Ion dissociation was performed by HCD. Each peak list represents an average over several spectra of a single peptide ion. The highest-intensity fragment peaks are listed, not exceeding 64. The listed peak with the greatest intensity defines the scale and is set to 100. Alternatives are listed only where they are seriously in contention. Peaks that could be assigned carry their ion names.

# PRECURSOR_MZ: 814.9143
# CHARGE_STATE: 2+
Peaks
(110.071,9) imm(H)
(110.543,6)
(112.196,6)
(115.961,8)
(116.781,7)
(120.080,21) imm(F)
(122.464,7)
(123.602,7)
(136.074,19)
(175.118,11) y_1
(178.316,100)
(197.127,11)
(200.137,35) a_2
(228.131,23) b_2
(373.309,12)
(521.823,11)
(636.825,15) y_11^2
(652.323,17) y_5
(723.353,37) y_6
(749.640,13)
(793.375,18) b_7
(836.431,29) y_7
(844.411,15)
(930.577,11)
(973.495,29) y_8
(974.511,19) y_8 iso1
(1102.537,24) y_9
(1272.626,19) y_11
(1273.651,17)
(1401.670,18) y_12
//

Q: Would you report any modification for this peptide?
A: No reportable modification.

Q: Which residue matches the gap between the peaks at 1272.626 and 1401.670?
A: The spacing comes out at 129.044. That corresponds to glutamate (E), residue mass 129.043.

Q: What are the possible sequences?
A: NLEGLEHIAAFMQR
Estimated confidence: 0.99
Alternatives: none close

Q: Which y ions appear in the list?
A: y1, y5, y6, y7, y8, y9, y11 and y12.

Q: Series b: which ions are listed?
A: b2 and b7.

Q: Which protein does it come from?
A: Glutathione S-transferase GstA (gstA, P0A9D2), residues 171 to 184.

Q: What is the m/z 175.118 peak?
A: The annotation at m/z 175.118 is y_1, which stands for the last residue (R), charge 1+.